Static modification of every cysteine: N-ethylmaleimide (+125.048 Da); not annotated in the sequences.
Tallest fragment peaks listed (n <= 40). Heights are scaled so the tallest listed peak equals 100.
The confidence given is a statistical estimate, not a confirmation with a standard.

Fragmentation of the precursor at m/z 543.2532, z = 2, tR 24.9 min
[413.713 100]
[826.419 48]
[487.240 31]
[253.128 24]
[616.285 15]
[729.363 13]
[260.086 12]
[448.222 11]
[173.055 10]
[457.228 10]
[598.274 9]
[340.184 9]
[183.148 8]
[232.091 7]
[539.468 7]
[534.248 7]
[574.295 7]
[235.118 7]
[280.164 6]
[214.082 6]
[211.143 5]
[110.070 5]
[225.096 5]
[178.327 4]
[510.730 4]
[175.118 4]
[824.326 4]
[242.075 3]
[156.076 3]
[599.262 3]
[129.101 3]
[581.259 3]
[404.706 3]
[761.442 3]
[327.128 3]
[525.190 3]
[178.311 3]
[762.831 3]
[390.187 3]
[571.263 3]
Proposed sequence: DGSPLEPHPH 0.99
Calculated monoisotopic mass: 1084.4938 Da | Precursor error: -1.8 ppm | Precursor neutral mass: 1084.492 Da
Matched peaks: 413.713 = y7 2+; 826.419 = y7; 487.240 = y4; 253.128 = y2; 616.285 = y5; 729.363 = y6; 260.086 = b3; 448.222 = y8-H2O 2+; 173.055 = b2; 457.228 = y8 2+; 598.274 = y5-H2O; 340.184 = PLE internal; 183.148 = PL-CO internal; 232.091 = a3; 534.248 = precursor-H2O 2+; 574.295 = PLEPH internal; 235.118 = y2-H2O; 211.143 = PL internal; 110.070 = immonium H; 242.075 = b3-H2O; 156.076 = y1; 599.262 = b6; 581.259 = b6-H2O; 404.706 = y7-H2O 2+; 390.187 = y3

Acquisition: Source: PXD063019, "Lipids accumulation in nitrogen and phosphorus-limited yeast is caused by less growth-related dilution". Organisms in this study: Yarrowia lipolytica and Rhodotorula toruloides. The protease here was trypsin. The technique used to fragment the peptides was HCD.